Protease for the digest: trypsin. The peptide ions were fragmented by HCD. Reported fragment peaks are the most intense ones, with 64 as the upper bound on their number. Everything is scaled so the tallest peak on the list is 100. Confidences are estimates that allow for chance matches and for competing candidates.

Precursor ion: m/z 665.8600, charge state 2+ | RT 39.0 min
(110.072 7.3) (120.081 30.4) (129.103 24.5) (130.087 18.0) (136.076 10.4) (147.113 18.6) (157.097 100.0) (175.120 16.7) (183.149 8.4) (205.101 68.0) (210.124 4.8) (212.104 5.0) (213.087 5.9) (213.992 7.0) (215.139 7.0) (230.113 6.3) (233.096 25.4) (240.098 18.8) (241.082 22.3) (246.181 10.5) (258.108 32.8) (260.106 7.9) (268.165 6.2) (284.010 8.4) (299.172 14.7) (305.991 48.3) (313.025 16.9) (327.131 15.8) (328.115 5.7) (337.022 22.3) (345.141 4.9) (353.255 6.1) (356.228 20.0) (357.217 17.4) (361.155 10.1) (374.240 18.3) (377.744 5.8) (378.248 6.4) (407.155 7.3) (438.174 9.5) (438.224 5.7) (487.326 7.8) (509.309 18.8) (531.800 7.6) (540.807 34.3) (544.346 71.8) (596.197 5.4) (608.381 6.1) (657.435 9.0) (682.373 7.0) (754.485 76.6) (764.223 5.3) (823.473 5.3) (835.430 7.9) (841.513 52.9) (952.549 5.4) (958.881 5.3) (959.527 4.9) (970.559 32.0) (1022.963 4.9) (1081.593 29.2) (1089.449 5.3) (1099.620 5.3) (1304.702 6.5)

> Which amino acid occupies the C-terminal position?
That is lysine (K).

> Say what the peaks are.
{"147.113": "y1 +K", "246.181": "y2 +V", "374.240": "y3 +Q", "487.326": "y4 +L", "544.346": "y5 +G", "657.435": "y6 +L", "754.485": "y7 +P", "377.744": "y7 2+", "841.513": "y8 +S", "970.559": "y9 +E", "233.096": "b2 +TM", "361.155": "b3 +Q", "129.103": "y1-H2O", "130.087": "y1-NH3", "356.228": "y3-H2O", "357.217": "y3-NH3", "952.549": "y9-H2O", "1081.593": "y10-NH3", "540.807": "y10-H2O 2+", "205.101": "a2", "230.113": "internal QE-CO", "240.098": "internal QE-H2O", "258.108": "internal QE", "260.106": "internal MQ", "268.165": "internal PLG", "299.172": "internal GLQ", "327.131": "internal QES-H2O", "345.141": "internal QES", "509.309": "internal PLGLQ", "608.381": "internal PLGLQV"}

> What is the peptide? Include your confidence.
TMQESPLGLQVK (firm, 99%)

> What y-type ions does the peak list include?
y1, y2, y3, y4, y5, y6, y7, y8 and y9.

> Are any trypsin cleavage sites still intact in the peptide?
Zero.